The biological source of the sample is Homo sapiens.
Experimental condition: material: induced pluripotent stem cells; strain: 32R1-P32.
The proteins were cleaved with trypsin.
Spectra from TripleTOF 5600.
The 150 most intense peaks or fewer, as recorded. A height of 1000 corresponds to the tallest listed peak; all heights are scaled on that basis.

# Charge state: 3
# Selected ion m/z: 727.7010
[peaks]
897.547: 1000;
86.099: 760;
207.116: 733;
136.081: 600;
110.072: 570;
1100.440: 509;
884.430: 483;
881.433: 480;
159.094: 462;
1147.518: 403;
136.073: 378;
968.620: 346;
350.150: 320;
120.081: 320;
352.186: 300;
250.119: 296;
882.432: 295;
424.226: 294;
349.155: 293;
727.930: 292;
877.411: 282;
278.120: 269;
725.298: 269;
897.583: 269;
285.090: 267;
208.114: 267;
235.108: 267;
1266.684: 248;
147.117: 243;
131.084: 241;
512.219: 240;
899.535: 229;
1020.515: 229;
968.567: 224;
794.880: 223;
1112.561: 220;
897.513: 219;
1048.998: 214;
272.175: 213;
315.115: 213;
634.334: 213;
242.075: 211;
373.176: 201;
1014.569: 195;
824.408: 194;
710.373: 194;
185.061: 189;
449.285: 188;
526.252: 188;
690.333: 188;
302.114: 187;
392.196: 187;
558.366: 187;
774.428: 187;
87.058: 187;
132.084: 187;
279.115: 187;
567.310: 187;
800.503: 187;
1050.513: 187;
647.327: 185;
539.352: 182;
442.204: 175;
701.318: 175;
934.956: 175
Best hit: ASTFC[Carbamidomethyl]GTPDYIAPEILQGLK
Match confidence: good
Mods: carbamidomethylation on C5
Formula: C98H153N23O31S
Monoisotopic mass: 2180.0824 Da
Precursor mass error: -0.5 ppm
Share of listed intensity explained: 20%
Bonds covered: 5 of 19
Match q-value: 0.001
Source protein: Protein kinase C delta type (PRKCD, Q05655)
Residues: 505-524
Species: Homo sapiens
Precursor neutral mass: 2180.081 Da
Order taken from the database: A1-T7, P8-Y10, I11-A12, E14-I15, L16-K20
What each peak is: 86.099 imm L/I | 120.081 imm F | 131.084 a2 | 449.285 y8++ | 558.366 y5 | 725.298 b7 | 800.503 y7 | 897.547 y8 | 1100.440 b10